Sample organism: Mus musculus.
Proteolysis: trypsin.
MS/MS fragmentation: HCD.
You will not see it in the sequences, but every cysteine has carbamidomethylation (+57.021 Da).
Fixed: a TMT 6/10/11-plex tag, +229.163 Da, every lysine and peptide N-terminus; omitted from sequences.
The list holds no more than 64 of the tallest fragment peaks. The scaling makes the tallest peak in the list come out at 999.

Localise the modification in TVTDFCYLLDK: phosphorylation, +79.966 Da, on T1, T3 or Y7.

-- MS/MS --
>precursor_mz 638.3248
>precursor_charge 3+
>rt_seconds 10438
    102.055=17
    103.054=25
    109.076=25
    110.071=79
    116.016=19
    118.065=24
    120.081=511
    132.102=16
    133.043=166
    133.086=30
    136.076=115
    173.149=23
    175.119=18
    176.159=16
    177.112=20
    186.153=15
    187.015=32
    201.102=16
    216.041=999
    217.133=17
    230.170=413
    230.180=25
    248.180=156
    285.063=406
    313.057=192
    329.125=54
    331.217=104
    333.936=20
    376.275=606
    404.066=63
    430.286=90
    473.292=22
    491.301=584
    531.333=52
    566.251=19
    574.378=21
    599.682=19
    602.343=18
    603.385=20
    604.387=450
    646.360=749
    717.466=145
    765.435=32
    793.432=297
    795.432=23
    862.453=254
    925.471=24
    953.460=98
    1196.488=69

The modification lies on Y7, hence TVTDFCY[Phospho]LLDK. Y7 fits b4+ at 646.360, b5+ at 793.432 and b6+ at 953.460; the alternative, T3, fails to. The site that agrees with b1+ at 331.217, b4+ at 646.360 and b5+ at 793.432 is Y7 and not T1.

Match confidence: 0.99
Interpreted peaks: F immonium at 120.08; C(cam) immonium at 133.04; Y immonium at 136.08; Y(ph) immonium at 216.04; intact tag at 230.17; b1+ at 331.22; y1+ at 376.28; int(CY[Phospho]) at 404.07; b2+ at 430.29; y2-H2O+ at 473.29; y2+ at 491.30; b3+ at 531.33; y3+ at 604.39; b4+ at 646.36; y4+ at 717.47; a5+ at 765.44; b5+ at 793.43; b6+ at 953.46; b7+ at 1196.49